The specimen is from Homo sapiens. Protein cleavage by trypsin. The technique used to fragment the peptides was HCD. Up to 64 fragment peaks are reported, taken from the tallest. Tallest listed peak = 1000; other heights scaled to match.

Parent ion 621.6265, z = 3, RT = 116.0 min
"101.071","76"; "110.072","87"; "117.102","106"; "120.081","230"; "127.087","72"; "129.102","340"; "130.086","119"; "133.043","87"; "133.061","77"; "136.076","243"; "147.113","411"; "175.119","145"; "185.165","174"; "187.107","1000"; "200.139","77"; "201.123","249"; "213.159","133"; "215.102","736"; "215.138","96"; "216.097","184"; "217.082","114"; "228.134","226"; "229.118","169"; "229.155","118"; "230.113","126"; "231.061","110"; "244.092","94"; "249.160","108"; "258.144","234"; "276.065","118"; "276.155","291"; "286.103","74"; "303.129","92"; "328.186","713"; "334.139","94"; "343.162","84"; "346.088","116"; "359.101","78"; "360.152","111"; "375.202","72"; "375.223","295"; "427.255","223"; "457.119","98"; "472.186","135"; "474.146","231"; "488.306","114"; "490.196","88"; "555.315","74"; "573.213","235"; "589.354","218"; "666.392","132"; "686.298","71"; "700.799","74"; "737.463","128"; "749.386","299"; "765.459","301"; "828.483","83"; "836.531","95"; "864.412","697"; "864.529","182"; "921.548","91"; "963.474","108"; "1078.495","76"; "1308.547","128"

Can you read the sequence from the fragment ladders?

In neutral form, the 3+ precursor at m/z 621.6265 has a mass of 1861.858 Da.

y ladder as read from the C-terminus, with water plus a proton (19.018) as the base:
y1 147.113: +128.095 = K
y2 276.155: +129.042 = E
y3 375.223: +99.068 = V
y4 488.306: +113.083 = L/I
y5 589.354: +101.048 = T
y6 749.386: +160.032 = C(+57.02)
y7 864.412: +115.026 = D
y8 963.474: +99.062 = V
From the last y ion up to MH+: 899.39 = an unresolved gap

Here is the b series, read from the N-terminus and starting from a proton (1.007):
b2 215.102: +214.095 = perhaps D + V (order unknown)
b3 328.186: +113.084 = L/I
b4 427.255: +99.069 = V
b5 555.315: +128.060 = Q

Across the two ladders, b 555.315 to the complement of y 963.474: 345.08 = an unresolved gap

Sequence with mass gaps: [214.095]LVQ[345.08]VDC(cam)TLVEK. L = Leu or Ile.

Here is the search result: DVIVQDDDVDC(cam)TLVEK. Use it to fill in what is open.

DV weighs 214.095, for the gap of 214.095.
DDD weighs 345.081, for the gap of 345.08.
The peptide's calculated mass is 1861.862 Da.

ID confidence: 0.99
Ion assignments: 147.113 = y1 +K; 276.155 = y2 +E; 375.223 = y3 +V; 488.306 = y4 +L; 589.354 = y5 +T; 749.386 = y6 +C(cam); 864.412 = y7 +D; 963.474 = y8 +V; 215.102 = b2 +DV; 328.186 = b3 +I; 427.255 = b4 +V; 555.315 = b5 +Q; 129.102 = y1-H2O; 130.086 = y1-NH3; 258.144 = y2-H2O; 187.107 = a2; 185.165 = internal VI-CO; 200.139 = internal VQ-CO; 201.123 = internal VE-CO; 213.159 = internal VI; 215.138 = internal TL; 216.097 = internal QD-CO; 228.134 = internal VQ; 229.118 = internal VE; 231.061 = internal DD; 244.092 = internal QD; 276.065 = internal DC(cam); 343.162 = internal VQD; 346.088 = internal DDD; 474.146 = internal QDDD; 490.196 = internal DC(cam)TL; 101.071 = imm(Q); 133.043 = imm(C(cam))